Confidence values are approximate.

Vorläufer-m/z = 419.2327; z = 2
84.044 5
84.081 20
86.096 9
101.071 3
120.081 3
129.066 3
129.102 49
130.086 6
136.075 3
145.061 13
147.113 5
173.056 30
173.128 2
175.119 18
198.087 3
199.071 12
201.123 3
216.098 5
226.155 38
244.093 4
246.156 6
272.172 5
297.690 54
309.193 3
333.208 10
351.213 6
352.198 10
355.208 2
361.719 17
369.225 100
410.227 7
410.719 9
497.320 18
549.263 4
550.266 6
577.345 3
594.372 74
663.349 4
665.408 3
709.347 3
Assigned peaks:
mz,ion
175.119,y1+
272.172,y2+
369.225,y3+
497.320,y4+
594.372,y5+
297.690,y5++
244.093,b2+
663.349,b6+
351.213,y3-H2O+
352.198,y3-NH3+
577.345,y5-NH3+
549.263,b5-NH3+
129.066,a1+
216.098,a2+
410.227,parent-H2O++
410.719,parent-NH3++
226.155,internal PK
84.081,Imm-K-NH3
Peptide matches: {"[+42.0106]-NSPKPPR": "75%"}

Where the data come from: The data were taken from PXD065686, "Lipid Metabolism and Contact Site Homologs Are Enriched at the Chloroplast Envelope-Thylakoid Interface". Taxon: Lathyrus oleraceus. The study asks how lipids move from the chloroplast envelope to the thylakoid membrane, testing for direct membrane contacts. Pea chloroplast membranes were split into inner envelope and thylakoid fractions and then separated on continuous sucrose gradients. Serial gradient fractions were profiled by proteomics to find proteins enriched in an intermediate-density membrane population. Sample details: material: chloroplast membrane fraction; extract: sucrose gradient membrane fraction, in-gel tryptic digest. The enzyme used for digestion was trypsin. The data come from Orbitrap Eclipse.